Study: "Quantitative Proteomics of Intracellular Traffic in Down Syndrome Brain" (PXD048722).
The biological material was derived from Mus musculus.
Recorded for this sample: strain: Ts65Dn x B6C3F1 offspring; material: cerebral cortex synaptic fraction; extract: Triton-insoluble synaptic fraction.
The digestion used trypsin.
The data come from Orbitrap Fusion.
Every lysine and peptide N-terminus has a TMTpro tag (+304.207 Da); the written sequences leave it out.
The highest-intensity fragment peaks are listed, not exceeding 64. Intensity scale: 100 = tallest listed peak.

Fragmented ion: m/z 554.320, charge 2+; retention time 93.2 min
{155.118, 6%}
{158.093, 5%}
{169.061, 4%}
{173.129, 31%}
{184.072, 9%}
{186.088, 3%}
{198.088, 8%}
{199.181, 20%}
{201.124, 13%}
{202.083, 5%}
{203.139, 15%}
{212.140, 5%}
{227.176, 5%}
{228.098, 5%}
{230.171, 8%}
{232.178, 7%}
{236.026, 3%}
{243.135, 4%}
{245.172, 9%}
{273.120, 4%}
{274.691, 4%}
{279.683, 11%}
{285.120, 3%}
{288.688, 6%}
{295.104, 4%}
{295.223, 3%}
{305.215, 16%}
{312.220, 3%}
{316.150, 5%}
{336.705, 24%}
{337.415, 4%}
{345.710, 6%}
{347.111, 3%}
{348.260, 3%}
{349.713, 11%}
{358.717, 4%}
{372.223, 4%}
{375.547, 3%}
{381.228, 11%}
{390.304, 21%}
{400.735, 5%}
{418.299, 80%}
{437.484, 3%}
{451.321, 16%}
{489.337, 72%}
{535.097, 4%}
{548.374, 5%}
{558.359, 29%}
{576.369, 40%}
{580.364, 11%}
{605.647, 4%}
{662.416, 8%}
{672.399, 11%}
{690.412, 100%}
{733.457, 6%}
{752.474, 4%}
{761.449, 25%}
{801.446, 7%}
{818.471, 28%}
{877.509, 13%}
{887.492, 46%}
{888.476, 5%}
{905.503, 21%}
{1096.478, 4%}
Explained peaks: 690.412 b4, 418.299 b1, 489.337 b2, 887.492 b7-18, 576.369 b3, 173.129 int SI-28, 558.359 b3-18, 818.471 b6, 761.449 b5, 390.304 a1, 905.503 b7, 305.215 whole tag, 203.139 y2, 201.124 int SI, 877.509 a7, 672.399 b4-18, 184.072 int SN-18, 662.416 a4, 801.446 b6-17, 733.457 a5, 202.083 int SN, 548.374 a3, 158.093 int NA-28, 888.476 b7-17, 273.120 int ASN, 186.088 int NA
Proposed peptide: IASNAGSIA
Estimated confidence: very strong
Not ruled out: nothing close
Mods: only the fixed ones | Elemental formula: C41[13C]7H83N11[15N]2O16 | Intensity explained: 72% | Bond coverage: 7 of 8 | Protein match: Large ribosomal subunit protein uL14 (Rpl23, P62830) | Protein's organism: Mus musculus | Observed mass: 1106.625 Da | Residues the ladder does not order: I8-A9